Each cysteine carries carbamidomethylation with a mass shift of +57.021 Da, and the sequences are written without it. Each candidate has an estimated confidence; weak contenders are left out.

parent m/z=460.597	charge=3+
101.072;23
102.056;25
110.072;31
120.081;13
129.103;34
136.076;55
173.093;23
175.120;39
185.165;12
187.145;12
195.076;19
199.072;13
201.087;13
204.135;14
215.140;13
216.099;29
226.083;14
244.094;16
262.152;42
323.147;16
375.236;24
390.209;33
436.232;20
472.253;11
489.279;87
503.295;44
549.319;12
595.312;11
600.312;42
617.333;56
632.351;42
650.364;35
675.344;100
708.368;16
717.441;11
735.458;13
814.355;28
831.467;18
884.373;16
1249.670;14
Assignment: LGQHLTLQNISR
Conf.: firm, 99%
Monoisotopic mass: 1378.7681 Da | Cleavages seen: 8 of 11 | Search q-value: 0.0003 | Organism: Enterobacter cloacae | Precursor neutral mass: 1378.769 Da | Order not shown by the fragments: L1-H4
What each peak is: 175.120 = y1+; 262.152 = y2+; 375.236 = y3+; 489.279 = y4+; 617.333 = y5+; 831.467 = y7+; 436.232 = b4+; 549.319 = b5+; 650.364 = b6+; 472.253 = y4-NH3+; 600.312 = y5-NH3+; 1249.670 = y11-NH3+; 632.351 = b6-H2O+; 187.145 = int(LT-CO); 215.140 = int(LT); 323.147 = int(GQH); 101.072 = Q immonium; 110.072 = H immonium

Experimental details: The material is from Enterobacter cloacae. Conditions of this sample: strain: ATCC 23355; material: cell lysate; extract: streptavidin enrichment of click-labelled proteins. The proteins were cleaved with trypsin. MS/MS acquired on Q Exactive Plus. Where isotope peaks gave a fragment's charge, it was converted to its singly charged m/z.